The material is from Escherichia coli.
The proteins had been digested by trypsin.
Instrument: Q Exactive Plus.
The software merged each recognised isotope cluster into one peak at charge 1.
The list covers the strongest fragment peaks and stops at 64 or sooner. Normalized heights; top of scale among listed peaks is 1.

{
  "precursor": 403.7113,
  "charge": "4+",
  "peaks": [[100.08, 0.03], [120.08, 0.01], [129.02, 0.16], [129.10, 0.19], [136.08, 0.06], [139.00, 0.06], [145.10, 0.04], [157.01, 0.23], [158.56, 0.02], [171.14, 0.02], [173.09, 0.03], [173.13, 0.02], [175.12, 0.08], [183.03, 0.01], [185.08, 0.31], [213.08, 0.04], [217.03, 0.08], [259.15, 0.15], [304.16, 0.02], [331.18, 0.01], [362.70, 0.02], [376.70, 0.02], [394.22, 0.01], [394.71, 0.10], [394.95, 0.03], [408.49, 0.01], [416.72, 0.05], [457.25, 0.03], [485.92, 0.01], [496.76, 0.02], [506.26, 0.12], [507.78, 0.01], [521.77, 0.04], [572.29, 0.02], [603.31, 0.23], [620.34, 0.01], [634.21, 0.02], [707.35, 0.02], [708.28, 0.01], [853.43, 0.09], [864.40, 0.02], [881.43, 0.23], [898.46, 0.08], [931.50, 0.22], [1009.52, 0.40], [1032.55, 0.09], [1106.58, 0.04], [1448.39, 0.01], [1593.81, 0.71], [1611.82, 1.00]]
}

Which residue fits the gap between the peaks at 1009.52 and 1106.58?
Observed difference: 97.06. Matching residue: proline (P). Residue mass: 97.05.

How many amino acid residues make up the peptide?
It has 12 residues.

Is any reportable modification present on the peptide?
Negative.

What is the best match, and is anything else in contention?
1. RREFYEKPTTER: 0.99

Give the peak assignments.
[(175.12, "y1"), (304.16, "y2"), (506.26, "y4"), (603.31, "y5"), (485.92, "y11 3+"), (376.70, "b5 2+"), (881.43, "b6"), (1009.52, "b7"), (1106.58, "b8"), (572.29, "b4-NH3"), (864.40, "b6-NH3"), (853.43, "a6"), (1611.82, "precursor"), (120.08, "immonium F"), (136.08, "immonium Y")]

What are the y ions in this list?
y1, y2, y4, y5 and y11.